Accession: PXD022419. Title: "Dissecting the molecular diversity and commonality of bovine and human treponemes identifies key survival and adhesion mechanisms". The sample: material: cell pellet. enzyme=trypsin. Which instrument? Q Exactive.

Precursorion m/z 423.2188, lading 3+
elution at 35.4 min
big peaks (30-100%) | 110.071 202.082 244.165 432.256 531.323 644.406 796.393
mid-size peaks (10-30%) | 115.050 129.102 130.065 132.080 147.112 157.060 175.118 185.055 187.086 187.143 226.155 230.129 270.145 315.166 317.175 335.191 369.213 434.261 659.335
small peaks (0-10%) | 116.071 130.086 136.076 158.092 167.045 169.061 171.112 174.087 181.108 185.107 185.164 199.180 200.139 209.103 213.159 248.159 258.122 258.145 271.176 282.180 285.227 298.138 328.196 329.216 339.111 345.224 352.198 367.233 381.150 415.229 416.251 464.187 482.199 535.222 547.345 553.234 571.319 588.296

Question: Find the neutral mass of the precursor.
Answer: The neutral mass is 1266.635 Da, from (m/z − 1.00728) × 3.

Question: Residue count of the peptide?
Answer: Its length is 12 residues.

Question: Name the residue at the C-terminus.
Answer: Residue: lysine (K).

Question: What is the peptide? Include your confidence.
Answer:
1. AWTIHAGDTAPK [almost certain]

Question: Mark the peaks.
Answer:
110.07,immonium H
129.10,y1-H2O
130.09,y1-NH3
147.11,y1
226.16,y2-H2O
230.13,a2
244.17,y2
258.12,b2
270.15,TAP internal
352.20,TIH internal
381.15,HAGD internal
416.25,y4
588.30,y6
659.34,y7
796.39,y8
Looks chimeric with: SNLVSGIR, charge 2, m/z 423.25; its peaks: y1 175.12, b2 202.08, b3 315.17, y3 345.22, y4 432.26, y5 531.32, y6 644.41